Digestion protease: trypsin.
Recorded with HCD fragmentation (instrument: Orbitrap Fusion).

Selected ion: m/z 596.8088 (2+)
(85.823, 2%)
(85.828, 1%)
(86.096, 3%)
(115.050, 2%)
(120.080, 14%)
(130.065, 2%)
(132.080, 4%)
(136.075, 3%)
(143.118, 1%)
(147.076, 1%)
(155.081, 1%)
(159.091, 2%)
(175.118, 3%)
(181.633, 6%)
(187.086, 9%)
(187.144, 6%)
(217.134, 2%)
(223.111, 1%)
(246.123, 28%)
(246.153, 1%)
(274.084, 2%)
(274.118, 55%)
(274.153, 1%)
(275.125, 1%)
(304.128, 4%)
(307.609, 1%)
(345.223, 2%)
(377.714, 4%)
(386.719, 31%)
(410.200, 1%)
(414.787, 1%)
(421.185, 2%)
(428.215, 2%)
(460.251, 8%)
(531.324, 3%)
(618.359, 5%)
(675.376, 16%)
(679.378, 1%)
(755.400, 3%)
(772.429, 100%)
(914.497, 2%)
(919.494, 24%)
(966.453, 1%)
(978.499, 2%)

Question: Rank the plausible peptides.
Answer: SWFPGSSVVAR
Match probability: 0.99

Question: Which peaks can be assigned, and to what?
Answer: 120.080 [F immonium]; 155.081 [internal PG]; 159.091 [W immonium]; 175.118 [y1]; 246.123 [a2]; 246.153 [y2]; 274.118 [b2]; 345.223 [y3]; 377.714 [y8-H2O++]; 386.719 [y8++]; 421.185 [b3]; 428.215 [internal PGSSV]; 460.251 [y9++]; 531.324 [y5]; 618.359 [y6]; 675.376 [y7]; 755.400 [y8-NH3]; 772.429 [y8]; 919.494 [y9]